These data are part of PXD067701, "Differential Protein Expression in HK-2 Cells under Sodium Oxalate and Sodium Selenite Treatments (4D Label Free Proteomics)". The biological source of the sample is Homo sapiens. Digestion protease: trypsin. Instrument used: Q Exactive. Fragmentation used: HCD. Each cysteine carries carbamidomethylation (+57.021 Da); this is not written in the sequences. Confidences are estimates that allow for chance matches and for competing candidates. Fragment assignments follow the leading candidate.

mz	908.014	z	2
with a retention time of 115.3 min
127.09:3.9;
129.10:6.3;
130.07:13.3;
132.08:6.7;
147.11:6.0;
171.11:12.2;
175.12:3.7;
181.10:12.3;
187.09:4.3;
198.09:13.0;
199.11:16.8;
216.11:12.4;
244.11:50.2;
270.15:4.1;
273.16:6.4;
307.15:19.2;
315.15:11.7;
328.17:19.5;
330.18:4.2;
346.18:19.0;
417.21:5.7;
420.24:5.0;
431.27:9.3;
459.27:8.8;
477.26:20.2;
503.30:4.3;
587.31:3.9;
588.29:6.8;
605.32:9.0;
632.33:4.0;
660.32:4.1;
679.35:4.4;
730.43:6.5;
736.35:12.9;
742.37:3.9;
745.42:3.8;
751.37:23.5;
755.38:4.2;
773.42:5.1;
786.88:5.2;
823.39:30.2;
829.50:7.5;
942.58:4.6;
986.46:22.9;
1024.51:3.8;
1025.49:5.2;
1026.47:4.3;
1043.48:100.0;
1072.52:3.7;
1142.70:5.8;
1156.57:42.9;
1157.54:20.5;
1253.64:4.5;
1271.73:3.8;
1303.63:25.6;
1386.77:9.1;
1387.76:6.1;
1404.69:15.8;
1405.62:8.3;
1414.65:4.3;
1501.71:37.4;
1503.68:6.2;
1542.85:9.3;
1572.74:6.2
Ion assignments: y1 175.12 | y4 503.30 | y6 730.43 | y7 829.50 | y8 942.58 | y10 1142.70 | y11 1271.73 | y12 1386.77 | y14 1542.85 | b2 273.16 | b3 330.18
Top candidate: TK(+43.01)GVDEVTIVNILTNR
Est. probability: 0.25
Next best: (+43.01)-TKGVDEVTIVNILTNR - 0.15
These differ only in where the modification sits.
Precursor neutral mass: 1814.013 Da